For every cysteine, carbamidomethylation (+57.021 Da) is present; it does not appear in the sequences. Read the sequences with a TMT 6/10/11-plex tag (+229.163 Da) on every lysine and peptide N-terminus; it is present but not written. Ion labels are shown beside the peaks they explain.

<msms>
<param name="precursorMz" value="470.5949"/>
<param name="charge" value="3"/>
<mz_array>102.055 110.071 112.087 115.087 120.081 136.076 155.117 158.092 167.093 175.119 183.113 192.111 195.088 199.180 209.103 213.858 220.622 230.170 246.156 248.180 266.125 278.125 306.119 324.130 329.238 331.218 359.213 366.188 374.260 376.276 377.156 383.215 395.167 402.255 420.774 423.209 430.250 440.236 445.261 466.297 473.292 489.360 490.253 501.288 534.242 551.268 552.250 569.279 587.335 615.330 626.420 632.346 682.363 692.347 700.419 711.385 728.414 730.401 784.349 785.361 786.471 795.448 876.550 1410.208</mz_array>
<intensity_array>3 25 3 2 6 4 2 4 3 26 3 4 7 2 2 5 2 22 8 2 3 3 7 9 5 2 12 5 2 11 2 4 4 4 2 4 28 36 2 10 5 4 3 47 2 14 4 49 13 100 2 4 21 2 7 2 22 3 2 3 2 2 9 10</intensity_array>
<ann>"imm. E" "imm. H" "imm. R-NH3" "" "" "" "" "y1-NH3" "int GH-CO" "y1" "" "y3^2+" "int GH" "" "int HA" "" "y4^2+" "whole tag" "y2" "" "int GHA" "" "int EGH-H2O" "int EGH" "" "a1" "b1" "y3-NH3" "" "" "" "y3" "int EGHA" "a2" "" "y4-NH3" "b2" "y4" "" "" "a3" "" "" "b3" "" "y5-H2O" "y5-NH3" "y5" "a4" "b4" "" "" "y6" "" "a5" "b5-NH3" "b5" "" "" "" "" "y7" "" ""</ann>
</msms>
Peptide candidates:
* EAANLLEGHAR	high, 99%
Precursor mass error: +0.2 ppm
Share of listed intensity explained: 82%
Backbone bonds with an ion: 10 of 10
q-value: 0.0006
Species: Homo sapiens
Precursor neutral mass: 1408.763 Da
Residues the ladder does not order: none

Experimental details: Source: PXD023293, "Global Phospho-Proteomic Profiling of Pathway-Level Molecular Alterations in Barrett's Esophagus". Sampled organism(s): Homo sapiens. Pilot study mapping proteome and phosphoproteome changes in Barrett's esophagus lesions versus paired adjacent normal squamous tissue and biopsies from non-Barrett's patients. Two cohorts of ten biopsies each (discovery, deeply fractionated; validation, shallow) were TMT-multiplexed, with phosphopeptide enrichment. Experimental condition: material: esophageal biopsy; multiplexed: Barrett's esophagus, paired adjacent normal and non-Barrett's control biopsies. Digestion of the proteins employed trypsin. Measurements were performed with Q Exactive HF-X as the instrument. Note that fragments of known charge are reported as if singly charged.